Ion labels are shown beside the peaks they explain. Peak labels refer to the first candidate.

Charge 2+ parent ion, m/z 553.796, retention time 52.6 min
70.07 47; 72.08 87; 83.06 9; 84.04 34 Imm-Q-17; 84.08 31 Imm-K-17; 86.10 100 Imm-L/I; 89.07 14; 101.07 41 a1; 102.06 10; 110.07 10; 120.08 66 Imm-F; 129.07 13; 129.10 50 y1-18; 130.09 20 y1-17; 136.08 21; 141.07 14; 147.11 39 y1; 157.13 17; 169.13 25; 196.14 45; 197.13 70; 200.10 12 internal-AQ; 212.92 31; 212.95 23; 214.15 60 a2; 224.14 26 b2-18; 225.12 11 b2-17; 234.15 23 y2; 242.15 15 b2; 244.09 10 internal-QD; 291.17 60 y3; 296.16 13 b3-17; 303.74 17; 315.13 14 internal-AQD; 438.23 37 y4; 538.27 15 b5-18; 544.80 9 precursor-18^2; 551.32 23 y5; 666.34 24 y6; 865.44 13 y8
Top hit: QLAQDLFGSK
P(correct): 99%
PTMs: none; Calculated monoisotopic mass: 1105.5768 Da; Intensity explained: 62%; Backbone bonds with an ion: 7 of 9; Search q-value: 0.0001; Protein: ATP-binding subunit ClpA (ClpA) (FTRO_0080070, A0A3F3H4L1); Organism: Fructobacillus tropaeoli; Order taken from the database: Q1-L2, A3-Q4

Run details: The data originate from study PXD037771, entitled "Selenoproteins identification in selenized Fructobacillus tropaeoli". The origin of the sample is Fructobacillus tropaeoli. The sample: strain: CRL 2034; material: cell-free extract; medium: MRSf; time: 24 h growth; extract: size-exclusion chromatography selenium peak fraction, trypsin digest. Digestion protease: trypsin. Data were collected with HCD fragmentation on Q Exactive HF.